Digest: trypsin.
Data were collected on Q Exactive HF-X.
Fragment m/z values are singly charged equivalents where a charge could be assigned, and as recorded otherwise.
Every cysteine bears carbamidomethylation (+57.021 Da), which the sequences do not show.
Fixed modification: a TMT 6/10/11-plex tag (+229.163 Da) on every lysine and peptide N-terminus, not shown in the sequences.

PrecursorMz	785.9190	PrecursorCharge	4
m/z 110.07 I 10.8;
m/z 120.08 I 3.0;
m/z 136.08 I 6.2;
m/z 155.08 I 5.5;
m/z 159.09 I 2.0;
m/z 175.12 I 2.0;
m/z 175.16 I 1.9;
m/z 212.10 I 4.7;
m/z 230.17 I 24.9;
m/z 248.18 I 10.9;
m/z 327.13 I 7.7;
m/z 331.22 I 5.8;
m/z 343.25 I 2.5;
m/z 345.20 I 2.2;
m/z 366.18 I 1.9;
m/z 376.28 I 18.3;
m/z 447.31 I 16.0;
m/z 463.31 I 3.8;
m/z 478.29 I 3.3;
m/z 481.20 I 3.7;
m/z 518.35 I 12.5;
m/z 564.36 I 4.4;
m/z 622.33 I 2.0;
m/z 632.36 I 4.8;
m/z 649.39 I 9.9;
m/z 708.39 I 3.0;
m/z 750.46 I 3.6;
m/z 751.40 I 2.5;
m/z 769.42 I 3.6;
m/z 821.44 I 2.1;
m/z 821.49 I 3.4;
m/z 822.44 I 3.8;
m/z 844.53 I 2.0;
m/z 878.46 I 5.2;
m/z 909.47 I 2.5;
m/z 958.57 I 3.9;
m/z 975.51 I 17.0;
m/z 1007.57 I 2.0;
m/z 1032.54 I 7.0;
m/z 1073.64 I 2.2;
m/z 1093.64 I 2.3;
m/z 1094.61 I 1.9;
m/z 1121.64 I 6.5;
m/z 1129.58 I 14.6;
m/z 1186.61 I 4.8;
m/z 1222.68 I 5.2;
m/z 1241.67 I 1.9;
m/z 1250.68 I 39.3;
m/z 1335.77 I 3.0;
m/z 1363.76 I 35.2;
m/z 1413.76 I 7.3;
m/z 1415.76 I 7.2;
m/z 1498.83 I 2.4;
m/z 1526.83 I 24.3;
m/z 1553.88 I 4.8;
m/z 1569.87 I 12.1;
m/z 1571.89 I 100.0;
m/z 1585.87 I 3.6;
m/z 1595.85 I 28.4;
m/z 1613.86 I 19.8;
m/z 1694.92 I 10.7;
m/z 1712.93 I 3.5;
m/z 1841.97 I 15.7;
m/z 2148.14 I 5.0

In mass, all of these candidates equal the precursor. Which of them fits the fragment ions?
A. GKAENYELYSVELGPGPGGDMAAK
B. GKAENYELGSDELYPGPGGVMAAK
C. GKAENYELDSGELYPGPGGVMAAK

A = GKAENYELYSVELGPGPGGDMAAK. b and y ion matches: 19 for A, 9 for B and 9 for C.

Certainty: 99%
Annotation: 1250.68 is b7 | 1363.76 is b8 | 1595.85 is b10-H2O | 230.17 is intact tag | 1526.83 is b9 | 1613.86 is b10 | 376.28 is y1 | 975.51 is y8 | 447.31 is y2 | 1841.97 is b12 | 1129.58 is y10 | 518.35 is y3 | 1694.92 is b11-H2O | 649.39 is y4 | 327.13 is int. PGGD | 1032.54 is y9 | 1121.64 is b6 | 136.08 is Imm-Y | 155.08 is int. GP | 878.46 is y7 | 1222.68 is a7 | 2148.14 is b16-H2O | 632.36 is y4-NH3 | 1186.61 is y11 | 212.10 is int. GPG | 958.57 is b5 | 481.20 is int. PGPGGD | 1585.87 is a10 | 1712.93 is b11 | 1335.77 is a8 | 1498.83 is a9 | 1093.64 is a6 | 821.44 is y6 | 844.53 is b4 | 366.18 is int. PGPGG